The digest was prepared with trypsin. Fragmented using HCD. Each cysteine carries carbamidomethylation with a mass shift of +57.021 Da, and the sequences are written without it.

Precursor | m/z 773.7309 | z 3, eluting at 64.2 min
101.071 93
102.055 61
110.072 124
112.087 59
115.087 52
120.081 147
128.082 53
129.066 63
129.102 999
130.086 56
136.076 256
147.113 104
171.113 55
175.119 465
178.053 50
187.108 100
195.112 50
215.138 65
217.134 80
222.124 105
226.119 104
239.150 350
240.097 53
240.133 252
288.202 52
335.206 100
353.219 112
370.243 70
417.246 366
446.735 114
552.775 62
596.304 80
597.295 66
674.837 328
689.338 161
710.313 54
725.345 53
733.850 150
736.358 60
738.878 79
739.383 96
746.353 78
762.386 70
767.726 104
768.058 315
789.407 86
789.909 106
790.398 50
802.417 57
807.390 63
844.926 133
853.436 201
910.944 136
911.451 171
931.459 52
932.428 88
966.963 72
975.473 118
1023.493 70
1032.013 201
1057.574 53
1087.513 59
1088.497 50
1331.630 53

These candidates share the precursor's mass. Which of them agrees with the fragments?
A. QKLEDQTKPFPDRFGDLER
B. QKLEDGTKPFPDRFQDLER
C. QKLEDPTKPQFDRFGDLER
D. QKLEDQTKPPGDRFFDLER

Selected: A, QKLEDQTKPFPDRFGDLER. b and y ion matches: 13 for A, 8 for B, 9 for C and 10 for D.

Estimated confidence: very strong, 99%
Peak annotations: y1 at 175.12, y3 at 417.25, b2-H2O at 239.15, y11++ at 674.84, precursor-NH3+++ at 768.06, b2-NH3 at 240.13, y17++ at 1032.01, y14++ at 853.44, y15++ iso1 at 911.45, b2-H2O++ at 120.08, y15++ at 910.94, y14-NH3++ at 844.93, y16++ at 975.47, y7++ at 446.74, b3-NH3 at 353.22, y13++ iso1 at 789.91, precursor-H2O+++ at 767.73, y12++ iso1 at 739.38, a1 at 101.07, y13++ at 789.41, b5-H2O at 596.30, y12++ at 738.88, y16-NH3++ at 966.96, b3 at 370.24, y17-NH3++ at 1023.49, y9++ at 552.78, imm(E) at 102.06, y6 at 736.36, imm(R-NH3) at 112.09, y9-NH3 at 1087.51, y11-NH3 at 1331.63, b6-NH3 at 725.35